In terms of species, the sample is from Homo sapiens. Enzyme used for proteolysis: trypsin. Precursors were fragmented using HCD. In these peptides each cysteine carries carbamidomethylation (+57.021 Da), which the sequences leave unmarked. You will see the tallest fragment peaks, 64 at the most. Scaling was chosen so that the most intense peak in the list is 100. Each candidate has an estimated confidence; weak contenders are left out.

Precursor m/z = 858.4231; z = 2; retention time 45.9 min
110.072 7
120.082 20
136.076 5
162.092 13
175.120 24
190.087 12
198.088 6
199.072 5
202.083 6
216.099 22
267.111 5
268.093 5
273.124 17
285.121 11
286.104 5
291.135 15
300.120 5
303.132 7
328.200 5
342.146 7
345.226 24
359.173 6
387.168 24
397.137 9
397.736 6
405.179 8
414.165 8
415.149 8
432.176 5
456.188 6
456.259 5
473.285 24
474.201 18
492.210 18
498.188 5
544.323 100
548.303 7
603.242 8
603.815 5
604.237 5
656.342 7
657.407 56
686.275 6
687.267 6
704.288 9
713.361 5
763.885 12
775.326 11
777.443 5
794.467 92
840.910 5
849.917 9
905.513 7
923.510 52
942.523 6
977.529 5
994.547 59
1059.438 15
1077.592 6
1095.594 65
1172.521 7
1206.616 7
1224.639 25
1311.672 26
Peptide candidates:
- [Acetyl]-FTNSETAEHIAQGLR: 99%
PTMs: acetylation on the N-terminus | Formula: C73H114N22O26 | Theoretical neutral mass: 1714.8275 Da | Precursor mass error: +2.4 ppm | Protein match: Tyrosine-protein kinase BTK (BTK, Q06187) | Location: 601-615 | Protein's organism: Homo sapiens
Labelled peaks:
  544.323 y5+
  794.467 y7+
  1095.594 y10+
  994.547 y9+
  657.407 y6+
  923.510 y8+
  1311.672 y12+
  1224.639 y11+
  473.285 y4+
  345.226 y3+
  175.120 y1+
  387.168 b3-H2O+
  216.099 TN internal
  120.082 immonium F
  474.201 b4-H2O+
  492.210 b4+
  273.124 b2-H2O+
  1059.438 b9+
  291.135 b2+
  162.092 a1+
  190.087 b1+
  763.885 y14++
  285.121 TNS-H2O internal
  775.326 b7-H2O+
  704.288 b6-H2O+
  849.917 parent-NH3++
  405.179 b3+
  603.242 b5-H2O+
  548.303 y10++
  110.072 immonium H
  656.342 y12++
  303.132 TNS internal
  1172.521 b10+
  397.736 y7++
  202.083 NS internal
  198.088 TN-H2O internal
  1077.592 y10-H2O+
  267.111 EH internal
  456.259 y4-NH3+
  977.529 y9-NH3+
  713.361 y13++
  432.176 TNSE internal
  777.443 y7-NH3+
  328.200 y3-NH3+
  603.815 y11-H2O++